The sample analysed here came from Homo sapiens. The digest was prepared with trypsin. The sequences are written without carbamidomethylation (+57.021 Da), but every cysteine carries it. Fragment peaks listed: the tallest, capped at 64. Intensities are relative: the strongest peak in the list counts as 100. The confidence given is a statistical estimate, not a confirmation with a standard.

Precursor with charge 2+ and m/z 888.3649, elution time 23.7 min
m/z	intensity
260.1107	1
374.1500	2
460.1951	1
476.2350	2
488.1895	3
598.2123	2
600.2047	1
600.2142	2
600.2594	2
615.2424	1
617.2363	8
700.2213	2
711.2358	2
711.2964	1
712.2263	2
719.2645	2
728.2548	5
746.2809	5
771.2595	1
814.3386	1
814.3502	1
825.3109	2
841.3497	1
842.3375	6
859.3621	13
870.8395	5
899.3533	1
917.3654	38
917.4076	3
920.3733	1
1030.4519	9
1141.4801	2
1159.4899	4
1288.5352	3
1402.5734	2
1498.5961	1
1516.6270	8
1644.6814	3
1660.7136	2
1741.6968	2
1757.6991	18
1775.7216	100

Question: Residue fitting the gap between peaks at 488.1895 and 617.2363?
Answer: The gap comes to 129.0468. The residue that fits is glutamate (E), residue mass 129.0426.

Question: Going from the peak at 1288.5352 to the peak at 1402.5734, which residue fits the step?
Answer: Here the gap is 114.0382, a match for asparagine (N) with its residue mass of 114.0429.

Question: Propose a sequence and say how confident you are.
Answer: {"MQNNEELPTY[Phospho]EEAK": "99%"}

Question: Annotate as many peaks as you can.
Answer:
y4 476.2350
y5 719.2645
y7 917.3654
y8 1030.4519
y9 1159.4899
y10 1288.5352
y11 1402.5734
y12 1516.6270
y13 1644.6814
b3 374.1500
b4 488.1895
b5 617.2363
b6 746.2809
b7 859.3621
y7-H2O 899.3533
y9-H2O 1141.4801
y12-H2O 1498.5961
y13-NH3++ 814.3386
b5-NH3 600.2047
b7-H2O 841.3497
b7-NH3 842.3375
a4 460.1951
prec 1775.7216
internal PTY[Phospho]EE 700.2213
internal PTY[Phospho]EEA 771.2595

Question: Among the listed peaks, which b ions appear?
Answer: b3, b4, b5, b6 and b7.

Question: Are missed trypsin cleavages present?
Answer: It has none.

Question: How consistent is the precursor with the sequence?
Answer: Computed m/z 888.3633, giving +1.8 ppm error.